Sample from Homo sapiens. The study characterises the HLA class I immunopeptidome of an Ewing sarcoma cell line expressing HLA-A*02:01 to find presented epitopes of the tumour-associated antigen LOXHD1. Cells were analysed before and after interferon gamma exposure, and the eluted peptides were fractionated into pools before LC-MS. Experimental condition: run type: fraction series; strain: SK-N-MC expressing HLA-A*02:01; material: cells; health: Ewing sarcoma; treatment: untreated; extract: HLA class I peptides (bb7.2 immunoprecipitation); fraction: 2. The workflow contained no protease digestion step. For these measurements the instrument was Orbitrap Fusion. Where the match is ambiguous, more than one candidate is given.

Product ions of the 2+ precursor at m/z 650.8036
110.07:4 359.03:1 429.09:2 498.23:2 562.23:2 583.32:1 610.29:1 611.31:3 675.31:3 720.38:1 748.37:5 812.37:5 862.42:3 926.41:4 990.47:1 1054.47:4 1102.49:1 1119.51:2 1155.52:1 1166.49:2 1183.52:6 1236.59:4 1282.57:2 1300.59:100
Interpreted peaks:
ion	m/z
immonium H	110.07
b4-CH4SO	498.23
b4	562.23
b5-CH4SO	611.31
b5	675.31
b6-CH4SO	748.37
b6	812.37
b7-CH4SO	862.42
b7	926.41
b8-CH4SO	990.47
b8	1054.47
b9-CH4SO	1119.51
a9	1155.52
b9-NH3	1166.49
b9	1183.52
prec	1300.59
Best hit: RM(ox)EELHNQEV (0.99)
Modified residues: oxidation on M2
Molecular formula: C52H85N17O20S
Precursor mass error: +3.8 ppm
Cleavages seen: 6 of 9
Organism: Homo sapiens
Stretches of unproven order: R1-E4